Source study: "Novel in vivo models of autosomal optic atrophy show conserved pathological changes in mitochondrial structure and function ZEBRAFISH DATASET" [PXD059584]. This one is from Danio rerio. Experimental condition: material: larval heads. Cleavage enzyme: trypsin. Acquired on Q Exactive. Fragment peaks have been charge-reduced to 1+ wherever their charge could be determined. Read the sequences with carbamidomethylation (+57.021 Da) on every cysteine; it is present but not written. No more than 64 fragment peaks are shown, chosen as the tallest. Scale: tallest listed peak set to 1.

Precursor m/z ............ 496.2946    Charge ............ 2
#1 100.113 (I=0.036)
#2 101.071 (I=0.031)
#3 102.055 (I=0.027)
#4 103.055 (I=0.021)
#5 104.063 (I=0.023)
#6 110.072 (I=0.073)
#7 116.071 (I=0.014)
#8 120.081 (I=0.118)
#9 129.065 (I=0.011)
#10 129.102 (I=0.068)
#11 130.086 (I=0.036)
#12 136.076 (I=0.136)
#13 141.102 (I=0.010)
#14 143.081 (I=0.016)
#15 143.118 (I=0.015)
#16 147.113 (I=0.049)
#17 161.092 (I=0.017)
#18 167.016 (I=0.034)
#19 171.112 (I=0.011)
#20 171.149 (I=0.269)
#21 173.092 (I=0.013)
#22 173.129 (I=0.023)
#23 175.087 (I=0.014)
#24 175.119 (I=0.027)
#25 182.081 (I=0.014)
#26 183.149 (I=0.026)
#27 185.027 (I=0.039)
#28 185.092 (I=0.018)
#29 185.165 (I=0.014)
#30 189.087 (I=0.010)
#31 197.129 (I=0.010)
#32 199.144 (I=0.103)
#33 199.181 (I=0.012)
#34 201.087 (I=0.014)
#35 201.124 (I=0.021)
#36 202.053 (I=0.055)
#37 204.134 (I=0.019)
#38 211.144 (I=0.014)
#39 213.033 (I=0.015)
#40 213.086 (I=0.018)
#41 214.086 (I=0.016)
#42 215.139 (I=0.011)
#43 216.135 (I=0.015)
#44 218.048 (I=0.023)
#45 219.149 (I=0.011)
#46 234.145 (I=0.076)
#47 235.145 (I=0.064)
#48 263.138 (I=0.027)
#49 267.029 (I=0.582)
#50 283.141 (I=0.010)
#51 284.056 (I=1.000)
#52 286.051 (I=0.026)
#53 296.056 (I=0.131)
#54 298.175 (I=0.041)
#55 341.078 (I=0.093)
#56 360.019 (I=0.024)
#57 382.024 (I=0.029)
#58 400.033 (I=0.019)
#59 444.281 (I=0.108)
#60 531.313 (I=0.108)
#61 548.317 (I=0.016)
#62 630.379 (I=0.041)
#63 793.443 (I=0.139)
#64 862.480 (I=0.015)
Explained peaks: 147.113 = y1 +K, 234.145 = y2 +S, 444.281 = y4 +PI, 531.313 = y5 +S, 630.379 = y6 +V, 793.443 = y7 +Y, 199.144 = b2 +VV, 129.102 = y1-18, 130.086 = y1-17, 216.135 = y2-18, 171.149 = a2, 298.175 = int SPI, 136.076 = imm. Y
Match: VVYVSPISK (prob. 0.99)
Modified residues: none | Chemical formula: C47H78N10O13 | Precursor error: -0.3 ppm | Share of listed intensity explained: 29% | Backbone bonds with an ion: 6 of 8 | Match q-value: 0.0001 | From protein: RNA binding motif protein 12B (rbm12bb, E7F6E2) | Neutral mass: 990.575 Da